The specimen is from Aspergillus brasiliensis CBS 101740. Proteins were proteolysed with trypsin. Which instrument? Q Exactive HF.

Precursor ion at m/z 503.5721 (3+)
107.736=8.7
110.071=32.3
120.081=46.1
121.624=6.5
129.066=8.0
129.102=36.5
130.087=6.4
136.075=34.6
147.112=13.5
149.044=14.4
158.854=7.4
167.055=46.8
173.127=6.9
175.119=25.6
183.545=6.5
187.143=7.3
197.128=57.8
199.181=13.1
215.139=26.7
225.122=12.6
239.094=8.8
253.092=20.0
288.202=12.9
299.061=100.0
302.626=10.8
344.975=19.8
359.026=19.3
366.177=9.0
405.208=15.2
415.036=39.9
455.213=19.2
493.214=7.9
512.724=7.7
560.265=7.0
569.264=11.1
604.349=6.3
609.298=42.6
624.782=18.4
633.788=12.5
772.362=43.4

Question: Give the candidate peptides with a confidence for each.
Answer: ELELDHYGFTER, almost certain

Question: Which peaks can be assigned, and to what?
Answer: 175.119 y1 +R, 405.208 y3 +TE, 609.298 y5 +GF, 772.362 y6 +Y, 455.213 y7++ +H, 512.724 y8++ +D, 569.264 y9++ +L, 633.788 y10++ +E, 560.265 y9-H2O++, 624.782 y10-H2O++, 225.122 b2-H2O, 215.139 a2, 253.092 int DH, 366.177 int LDH, 110.071 immonium H, 120.081 immonium F, 136.075 immonium Y

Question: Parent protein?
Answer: 2-oxoglutarate dehydrogenase, mitochondrial (ASPBRDRAFT_43970, A0A1L9UH99), residues 192 to 203.